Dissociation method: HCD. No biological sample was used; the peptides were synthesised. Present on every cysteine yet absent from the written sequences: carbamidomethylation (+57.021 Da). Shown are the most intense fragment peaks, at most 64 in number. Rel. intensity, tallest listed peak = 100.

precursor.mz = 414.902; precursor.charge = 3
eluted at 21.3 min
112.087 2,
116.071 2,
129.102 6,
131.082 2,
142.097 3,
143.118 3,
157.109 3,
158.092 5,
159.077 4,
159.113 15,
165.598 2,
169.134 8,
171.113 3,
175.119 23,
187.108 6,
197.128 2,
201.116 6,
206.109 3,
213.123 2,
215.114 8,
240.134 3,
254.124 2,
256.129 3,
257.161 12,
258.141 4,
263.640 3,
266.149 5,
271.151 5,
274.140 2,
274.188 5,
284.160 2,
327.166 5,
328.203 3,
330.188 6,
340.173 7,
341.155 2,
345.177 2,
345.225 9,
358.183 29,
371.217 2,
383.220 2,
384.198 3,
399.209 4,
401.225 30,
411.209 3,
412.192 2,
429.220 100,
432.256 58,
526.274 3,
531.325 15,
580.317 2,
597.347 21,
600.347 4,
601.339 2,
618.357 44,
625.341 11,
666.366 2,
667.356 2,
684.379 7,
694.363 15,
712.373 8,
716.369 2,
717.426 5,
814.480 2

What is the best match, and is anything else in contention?
RNSAPVSVSAVR (99%)

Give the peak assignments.
175.12 [y1 +R]; 274.19 [y2 +V]; 345.23 [y3 +A]; 432.26 [y4 +S]; 531.33 [y5 +V]; 618.36 [y6 +S]; 717.43 [y7 +V]; 814.48 [y8 +P]; 271.15 [b2 +RN]; 358.18 [b3 +S]; 429.22 [b4 +A]; 215.11 [b4(2+)]; 526.27 [b5 +P]; 263.64 [b5(2+)]; 625.34 [b6 +V]; 712.37 [b7 +S]; 157.11 [y1-18]; 158.09 [y1-17]; 257.16 [y2-17]; 600.35 [y6-18]; 254.12 [b2-17]; 340.17 [b3-18]; 341.16 [b3-17]; 411.21 [b4-18]; 412.19 [b4-17]; 206.11 [b4-18(2+)]; 694.36 [b7-18]; 330.19 [a3]; 401.23 [a4]; 597.35 [a6]; 684.38 [a7]; 131.08 [int SA-28]; 143.12 [int AV-28]; 159.08 [int SA]; 159.11 [int VS-28]; 169.13 [int PV-28]; 171.11 [int AV]; 187.11 [int VS]; 197.13 [int PV]; 256.13 [int SAP]; 266.15 [int PVS-18]; 274.14 [int SVS]; 284.16 [int PVS]; 345.18 [int SVSA]; 112.09 [imm. R-17]

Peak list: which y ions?
y1, y2, y3, y4, y5, y6, y7 and y8.

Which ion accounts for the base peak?
The ion b4 gives the peak at m/z 429.220; it corresponds to the first 4 residues (RNSA), charge 1+.

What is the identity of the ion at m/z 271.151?
Ion b2 is the peak at m/z 271.151: the first 2 residues (RN), charge 1+.

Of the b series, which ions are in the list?
b2, b3, b4, b5, b6 and b7.